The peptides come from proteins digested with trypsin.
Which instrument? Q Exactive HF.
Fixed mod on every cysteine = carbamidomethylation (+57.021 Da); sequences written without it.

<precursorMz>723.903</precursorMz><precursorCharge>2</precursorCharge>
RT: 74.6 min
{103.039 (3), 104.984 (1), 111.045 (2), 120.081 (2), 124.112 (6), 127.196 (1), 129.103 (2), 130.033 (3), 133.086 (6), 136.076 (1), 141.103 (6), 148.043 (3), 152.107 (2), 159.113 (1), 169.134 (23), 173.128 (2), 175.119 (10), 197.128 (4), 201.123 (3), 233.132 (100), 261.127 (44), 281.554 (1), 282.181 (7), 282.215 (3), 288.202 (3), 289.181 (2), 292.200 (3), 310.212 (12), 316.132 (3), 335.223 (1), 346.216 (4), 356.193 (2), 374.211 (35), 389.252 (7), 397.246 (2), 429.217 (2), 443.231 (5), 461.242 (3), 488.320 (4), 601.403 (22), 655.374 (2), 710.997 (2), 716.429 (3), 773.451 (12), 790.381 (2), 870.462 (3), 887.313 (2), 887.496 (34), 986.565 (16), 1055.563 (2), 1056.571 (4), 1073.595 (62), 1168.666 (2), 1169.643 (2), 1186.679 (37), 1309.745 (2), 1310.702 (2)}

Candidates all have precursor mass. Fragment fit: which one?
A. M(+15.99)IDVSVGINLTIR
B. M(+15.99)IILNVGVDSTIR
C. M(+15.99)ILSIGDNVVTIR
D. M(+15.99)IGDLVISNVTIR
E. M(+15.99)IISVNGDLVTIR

Candidate E: M(+15.99)IISVNGDLVTIR.

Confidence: 0.99
Peak labels: {"a2": 233.132, "y10": 1073.595, "b2": 261.127, "y11": 1186.679, "b3": 374.211, "y8": 887.496, "y5": 601.403, "y9": 986.565, "y7": 773.451, "b3-CH4SO": 310.212, "y1": 175.119, "y3": 389.252, "b4-H2O": 443.231, "y10-NH3": 1056.571, "y4": 488.320, "b2-CH4SO": 197.128, "a3": 346.216, "y2": 288.202, "y6": 716.429, "internal IS": 201.123, "b4": 461.242, "y8-NH3": 870.462, "b4-CH4SO": 397.246, "y11-NH3": 1169.643, "y11-H2O": 1168.666, "internal IS-CO": 173.128}